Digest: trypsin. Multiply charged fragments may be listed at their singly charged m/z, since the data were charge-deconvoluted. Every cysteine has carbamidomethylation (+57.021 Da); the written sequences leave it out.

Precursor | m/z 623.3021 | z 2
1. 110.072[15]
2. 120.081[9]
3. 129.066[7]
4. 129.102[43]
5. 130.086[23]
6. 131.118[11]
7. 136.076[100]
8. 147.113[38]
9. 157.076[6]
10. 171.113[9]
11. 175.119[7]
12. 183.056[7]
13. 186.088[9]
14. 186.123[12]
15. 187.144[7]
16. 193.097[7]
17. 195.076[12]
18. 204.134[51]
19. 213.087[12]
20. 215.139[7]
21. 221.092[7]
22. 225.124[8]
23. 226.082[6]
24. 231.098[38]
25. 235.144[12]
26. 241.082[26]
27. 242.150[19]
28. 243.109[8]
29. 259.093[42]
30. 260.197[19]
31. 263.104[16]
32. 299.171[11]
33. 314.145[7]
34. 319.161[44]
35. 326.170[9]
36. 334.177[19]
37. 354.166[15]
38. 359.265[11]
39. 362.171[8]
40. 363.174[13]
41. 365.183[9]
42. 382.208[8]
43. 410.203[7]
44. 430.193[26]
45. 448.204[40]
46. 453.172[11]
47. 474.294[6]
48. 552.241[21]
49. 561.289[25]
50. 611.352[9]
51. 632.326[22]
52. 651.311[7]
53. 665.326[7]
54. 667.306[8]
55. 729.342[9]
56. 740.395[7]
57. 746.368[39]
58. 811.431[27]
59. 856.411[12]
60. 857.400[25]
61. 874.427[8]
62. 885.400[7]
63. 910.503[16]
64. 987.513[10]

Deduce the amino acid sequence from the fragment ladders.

Converting the precursor at m/z 623.3021 (2+) to neutral mass gives 1244.590 Da.

Beginning at water plus a proton (19.018), read the y ions from the C-terminus:
y1 147.113: +128.095 = K
y2 204.134: +57.021 = G
y3 319.161: +115.027 = D
y4 448.204: +129.043 = E
y5 561.289: +113.085 = L/I
y6 632.326: +71.037 = A
y7 746.368: +114.042 = N
y8 874.427: +128.059 = Q
y9 987.513: +113.086 = L/I
Subtract the last y ion from the whole peptide (MH+): 258.08 = tentatively E + E

Putting the steps together: [gap 258.08]LQNALEDGK. This is not a full sequence. Any L could be I.

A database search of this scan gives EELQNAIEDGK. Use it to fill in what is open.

- EE: calculated 258.085, observed 258.08
Calculated mass 1244.588 Da; observed 1244.590 Da.

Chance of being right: 99%
Fragment annotation: 129.102 [y1-H2O], 130.086 [y1-NH3], 147.113 [y1], 186.088 [internal NA], 186.123 [y2-H2O], 204.134 [y2], 231.098 [a2], 241.082 [b2-H2O], 242.150 [internal LQ], 243.109 [internal QN], 259.093 [b2], 299.171 [internal NAI], 314.145 [internal QNA], 319.161 [y3], 354.166 [b3-H2O], 430.193 [y4-H2O], 448.204 [y4], 561.289 [y5], 632.326 [y6], 667.306 [b6-H2O], 729.342 [y7-NH3], 746.368 [y7], 856.411 [y8-H2O], 857.400 [y8-NH3], 874.427 [y8], 987.513 [y9]